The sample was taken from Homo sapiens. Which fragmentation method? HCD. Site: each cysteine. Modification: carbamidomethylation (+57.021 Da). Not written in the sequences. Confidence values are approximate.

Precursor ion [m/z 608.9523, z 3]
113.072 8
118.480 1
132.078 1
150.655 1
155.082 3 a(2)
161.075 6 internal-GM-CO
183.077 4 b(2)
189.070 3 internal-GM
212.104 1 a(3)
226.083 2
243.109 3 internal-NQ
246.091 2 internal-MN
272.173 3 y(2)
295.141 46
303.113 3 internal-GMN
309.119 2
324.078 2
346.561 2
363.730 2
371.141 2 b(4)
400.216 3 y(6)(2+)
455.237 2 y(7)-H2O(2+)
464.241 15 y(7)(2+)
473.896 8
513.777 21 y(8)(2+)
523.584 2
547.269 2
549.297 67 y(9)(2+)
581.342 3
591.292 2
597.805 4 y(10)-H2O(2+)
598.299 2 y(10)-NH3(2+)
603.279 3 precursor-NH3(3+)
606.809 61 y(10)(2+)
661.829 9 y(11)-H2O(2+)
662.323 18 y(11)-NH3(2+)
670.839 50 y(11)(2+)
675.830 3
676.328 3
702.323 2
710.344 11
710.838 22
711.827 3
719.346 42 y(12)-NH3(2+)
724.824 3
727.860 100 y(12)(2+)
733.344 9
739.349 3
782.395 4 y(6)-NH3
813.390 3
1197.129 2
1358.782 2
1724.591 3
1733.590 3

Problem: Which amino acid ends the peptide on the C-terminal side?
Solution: Arginine [R].

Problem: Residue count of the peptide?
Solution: The peptide has 16 residues.

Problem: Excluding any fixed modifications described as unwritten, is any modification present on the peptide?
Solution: Yes, modified as follows: cyclisation to pyroglutamate on the N-terminus.

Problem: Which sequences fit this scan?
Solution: [Gln->pyro-Glu]-QAGMNQDAVQNERQPR [99%]

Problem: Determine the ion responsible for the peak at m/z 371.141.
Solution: Peak m/z 371.141 -> b(4): the first 4 residues (QAGM), charge 1+.

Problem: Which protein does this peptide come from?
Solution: Photoreceptor-specific nuclear receptor (NR2E3, Q9Y5X4), residues 110 to 125.

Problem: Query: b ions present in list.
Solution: b2 and b4.

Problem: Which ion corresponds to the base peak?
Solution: At m/z 727.860 the ion is y(12)(2+), which denotes the last 12 residues (NQDAVQNERQPR), charge 2+.